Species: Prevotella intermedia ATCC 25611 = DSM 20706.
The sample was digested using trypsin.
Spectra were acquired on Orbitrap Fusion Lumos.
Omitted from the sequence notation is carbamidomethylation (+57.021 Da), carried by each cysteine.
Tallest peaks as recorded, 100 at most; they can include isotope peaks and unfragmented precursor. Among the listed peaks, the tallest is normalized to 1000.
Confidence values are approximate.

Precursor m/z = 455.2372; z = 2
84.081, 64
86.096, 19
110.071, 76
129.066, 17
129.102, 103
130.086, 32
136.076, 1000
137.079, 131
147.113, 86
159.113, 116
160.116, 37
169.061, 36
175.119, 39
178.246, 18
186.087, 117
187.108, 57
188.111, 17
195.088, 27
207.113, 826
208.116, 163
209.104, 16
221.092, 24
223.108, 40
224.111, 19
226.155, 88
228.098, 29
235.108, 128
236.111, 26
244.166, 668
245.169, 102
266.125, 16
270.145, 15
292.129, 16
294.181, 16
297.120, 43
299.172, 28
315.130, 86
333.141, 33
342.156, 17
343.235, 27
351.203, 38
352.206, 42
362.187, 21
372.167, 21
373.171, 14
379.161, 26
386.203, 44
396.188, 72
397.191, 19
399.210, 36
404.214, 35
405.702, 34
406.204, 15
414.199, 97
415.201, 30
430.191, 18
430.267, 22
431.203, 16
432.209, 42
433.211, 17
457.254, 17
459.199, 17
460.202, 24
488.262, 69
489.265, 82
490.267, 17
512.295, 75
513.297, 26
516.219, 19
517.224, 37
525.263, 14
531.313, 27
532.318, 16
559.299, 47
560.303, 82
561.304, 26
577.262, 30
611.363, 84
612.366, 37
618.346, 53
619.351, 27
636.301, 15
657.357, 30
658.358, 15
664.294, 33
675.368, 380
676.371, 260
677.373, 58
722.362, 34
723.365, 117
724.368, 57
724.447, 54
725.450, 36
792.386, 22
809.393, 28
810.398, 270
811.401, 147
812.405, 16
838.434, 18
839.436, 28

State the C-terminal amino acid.
Lysine, symbol K.

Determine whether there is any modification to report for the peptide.
No reportable modification.

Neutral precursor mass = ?
Applying (m/z − 1.00728) × 2 yields 908.460 Da.

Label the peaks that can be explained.
136.076,imm. Y
207.113,a2
244.166,y2
675.368,y7
676.371,y7 13C
208.116,a2 13C
137.079,imm. Y 13C
235.108,b2
159.113,internal-SV-CO
129.102,y1-H2O
245.169,y2 13C
226.155,y2-H2O
147.113,y1
84.081,imm. K-NH3
677.373,y7 13C2
187.108,internal-SV
618.346,y6
160.116,internal-SV-CO 13C
333.141,internal-GSTS
130.086,y1-NH3
657.357,y7-H2O
531.313,y5
343.235,y3
619.351,y6 13C
379.161,b4
236.111,b2 13C
221.092,internal-YG
430.267,y4
838.434,y8
188.111,internal-SV 13C
292.129,b3
532.318,y5 13C
658.358,y7-H2O 13C

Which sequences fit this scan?
AYGSTSVPK (prob. 99%)